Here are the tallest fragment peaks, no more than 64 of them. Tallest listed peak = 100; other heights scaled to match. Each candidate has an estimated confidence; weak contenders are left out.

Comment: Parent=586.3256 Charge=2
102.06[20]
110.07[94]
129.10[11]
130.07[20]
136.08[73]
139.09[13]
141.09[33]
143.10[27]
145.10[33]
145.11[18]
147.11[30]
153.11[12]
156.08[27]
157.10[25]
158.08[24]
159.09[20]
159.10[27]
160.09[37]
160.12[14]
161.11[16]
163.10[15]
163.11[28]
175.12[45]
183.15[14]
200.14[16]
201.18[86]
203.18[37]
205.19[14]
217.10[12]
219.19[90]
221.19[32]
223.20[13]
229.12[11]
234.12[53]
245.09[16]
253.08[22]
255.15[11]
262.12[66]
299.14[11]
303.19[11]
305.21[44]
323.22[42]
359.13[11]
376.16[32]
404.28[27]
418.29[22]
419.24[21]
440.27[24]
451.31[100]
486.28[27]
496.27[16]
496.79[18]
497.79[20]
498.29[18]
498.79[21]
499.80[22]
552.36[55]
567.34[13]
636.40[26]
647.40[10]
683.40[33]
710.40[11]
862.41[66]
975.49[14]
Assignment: NFNLMTK(itraq8)
Match probability: 0.95
Alternative assignments: n/a
PTMs: an iTRAQ 8-plex tag on K7; Explained intensity: 20%; Bonds covered: 5 of 6; Measured neutral mass: 1170.637 Da; Stretches of unproven order: N1-F2
Interpreted peaks:
- y1, 451.31
- y2, 552.36
- y3, 683.40
- b2, 262.12
- b3, 376.16
- b2-NH3, 245.09
- b3-NH3, 359.13
- a2, 234.12

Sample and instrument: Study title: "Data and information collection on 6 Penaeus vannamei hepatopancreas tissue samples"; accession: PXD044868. Species sampled: Penaeus vannamei. Sample conditions: material: hepatopancreas; treatment: white spot syndrome virus infection; time: 12 h post infection. Peptides were produced with trypsin as the protease. Measured on Q Exactive HF.